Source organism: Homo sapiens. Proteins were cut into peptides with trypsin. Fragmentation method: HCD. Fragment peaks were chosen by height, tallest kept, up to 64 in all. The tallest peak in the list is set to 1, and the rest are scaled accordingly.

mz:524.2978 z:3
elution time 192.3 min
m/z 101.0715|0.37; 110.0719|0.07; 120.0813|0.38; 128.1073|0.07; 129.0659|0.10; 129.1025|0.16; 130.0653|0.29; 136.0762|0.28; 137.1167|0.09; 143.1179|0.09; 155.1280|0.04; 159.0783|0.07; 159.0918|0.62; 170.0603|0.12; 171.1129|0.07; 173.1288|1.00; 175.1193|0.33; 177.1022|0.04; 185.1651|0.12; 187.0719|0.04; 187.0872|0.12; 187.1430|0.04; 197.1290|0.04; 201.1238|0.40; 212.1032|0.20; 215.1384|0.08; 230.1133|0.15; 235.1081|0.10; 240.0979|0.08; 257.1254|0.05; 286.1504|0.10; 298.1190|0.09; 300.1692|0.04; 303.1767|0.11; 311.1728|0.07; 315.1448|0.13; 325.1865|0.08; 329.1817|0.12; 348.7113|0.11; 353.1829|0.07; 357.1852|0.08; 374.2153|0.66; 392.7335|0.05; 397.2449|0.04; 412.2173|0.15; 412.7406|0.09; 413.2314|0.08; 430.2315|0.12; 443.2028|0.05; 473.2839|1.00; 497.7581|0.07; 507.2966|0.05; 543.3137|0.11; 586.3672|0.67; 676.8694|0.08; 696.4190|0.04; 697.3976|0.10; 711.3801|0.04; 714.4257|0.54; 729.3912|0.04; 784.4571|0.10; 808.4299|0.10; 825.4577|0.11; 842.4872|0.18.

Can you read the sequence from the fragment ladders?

The uncharged mass of the precursor at m/z 524.2978 (3+) is 1569.872 Da.

y series, C-terminal end first, starting from the mass of water plus a proton (19.018):
y1 175.1193: +156.1015 = R
y2 303.1767: +128.0574 = Q
y3 374.2153: +71.0386 = A
y4 473.2839: +99.0686 = V
y5 586.3672: +113.0833 = L/I
y6 714.4257: +128.0585 = Q
y7 842.4872: +128.0615 = Q
Last y ion to MH+: 728.39 = an unassigned stretch

Here is the b series, read from the N-terminus and starting from a proton (1.007):
b2 201.1238: +200.1165 = a gap that may be L/I + S, or T + V (this step gives no order)
b3 329.1817: +128.0579 = Q
b4 430.2315: +101.0498 = T
b5 543.3137: +113.0822 = L/I
b6 729.3912: +186.0775 = W

Combined: [gap 200.1165]QTLWQQLVAQR. These steps give only the mass of each gap. I and L are not distinguished.

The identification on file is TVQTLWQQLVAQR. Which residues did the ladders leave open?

200.1165 Da is TV, whose residues add up to 200.116.
Peptide mass: 1569.863 Da (calculated).

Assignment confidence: 99%
Marked peaks: a2 at 173.1288; y4 at 473.2839; y5 at 586.3672; y3 at 374.2153; imm. W at 159.0918; y6 at 714.4257; b2 at 201.1238; imm. Q at 101.0715; y1 at 175.1193; internal QT-H2O at 212.1032; y7 at 842.4872; internal QT at 230.1133; b4-H2O at 412.2173; internal WQ at 315.1448; b4 at 430.2315; b3 at 329.1817; b5 at 543.3137; y2 at 303.1767; y7-NH3 at 825.4577; y6-NH3 at 697.3976; y2-NH3 at 286.1504; internal VA-CO at 143.1179; y3-NH3 at 357.1852; internal TL at 215.1384; y7-NH3++ at 413.2314; y11-H2O++ at 676.8694; internal VA at 171.1129; b3-H2O at 311.1728; internal QQ at 257.1254; internal WQQ at 443.2028; b6-H2O at 711.3801; internal TL-H2O at 197.1290; internal LW at 300.1692; internal TL-CO at 187.1430; b6 at 729.3912